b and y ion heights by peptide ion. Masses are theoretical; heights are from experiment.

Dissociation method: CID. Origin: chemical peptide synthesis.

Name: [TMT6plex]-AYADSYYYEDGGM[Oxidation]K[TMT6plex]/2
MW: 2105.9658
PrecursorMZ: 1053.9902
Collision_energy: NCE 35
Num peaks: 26
301.2073 4 b1
376.2757 7 y1
464.2707 15 b2
523.3112 1 y2
535.3077 11 b3
580.3326 1 y3
637.3541 41 y4
650.3347 100 b4
737.3668 16 b5
752.3810 9 y5
881.4236 7 y6
900.4301 25 b6
1044.4869 4 y7
1063.4934 19 b7
1207.5503 14 y8
1226.5568 14 b8
1355.5994 18 b9
1370.6135 6 y9
1457.6456 38 y10
1470.6262 92 b10
1527.6477 3 b11
1572.6726 5 y11
1584.6692 5 b12
1643.7097 5 y12
1731.7046 3 b13
1806.7729 4 y13

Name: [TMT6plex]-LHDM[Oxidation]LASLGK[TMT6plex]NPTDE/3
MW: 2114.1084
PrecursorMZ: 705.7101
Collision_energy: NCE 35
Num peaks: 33
240.6602 1 b2²⁺
263.0874 1 y2
298.1737 6 b3²⁺
343.2543 2 b1
371.6914 22 b4²⁺
428.2334 31 b5²⁺
461.1878 22 y4
463.7520 25 b6²⁺
466.7480 3 y6²⁺
480.3132 2 b2
495.2587 3 y7²⁺
507.2680 11 b7²⁺
551.8007 13 y8²⁺
563.8101 3 b8²⁺
575.2308 13 y5
592.3207 10 b9²⁺
595.3401 14 b3
630.8353 2 y10²⁺
687.3773 3 y11²⁺
742.3755 2 b4
770.9497 63 b10²⁺
818.4085 3 y13²⁺
827.9712 100 b11²⁺
855.4596 4 b5
926.4967 10 b6
932.4886 7 y6
984.5349 1 b14²⁺
989.5101 30 y7
1013.5287 3 b7
1102.5941 6 y8
1126.6128 2 b8
1189.6262 10 y9
1260.6633 2 y10

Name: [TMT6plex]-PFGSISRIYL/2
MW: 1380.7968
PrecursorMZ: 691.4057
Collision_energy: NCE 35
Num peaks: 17
295.1652 10 y2
474.2914 21 b2
487.7847 100 b7²⁺
531.3129 12 b3
544.3267 38 b8²⁺
564.3504 5 y4
618.3448 24 b4
625.8584 95 b9²⁺
651.3824 10 y5
731.4290 31 b5
764.4665 5 y6
818.4610 12 b6
851.4985 10 y7
908.5200 24 y8
974.5621 2 b7
1055.5884 12 y9
1087.6461 5 b8

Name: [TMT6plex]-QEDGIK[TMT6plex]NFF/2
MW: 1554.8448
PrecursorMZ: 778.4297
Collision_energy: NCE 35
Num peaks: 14
358.2288 10 b1
487.2714 13 b2
565.3345 20 b6²⁺
602.2983 99 b3
622.3560 39 b7²⁺
659.3198 7 b4
695.8902 47 b8²⁺
772.4039 2 b5
784.4555 8 y4
897.5396 3 y5
954.5610 100 y6
1069.5880 16 y7
1129.6617 1 b6
1198.6306 13 y8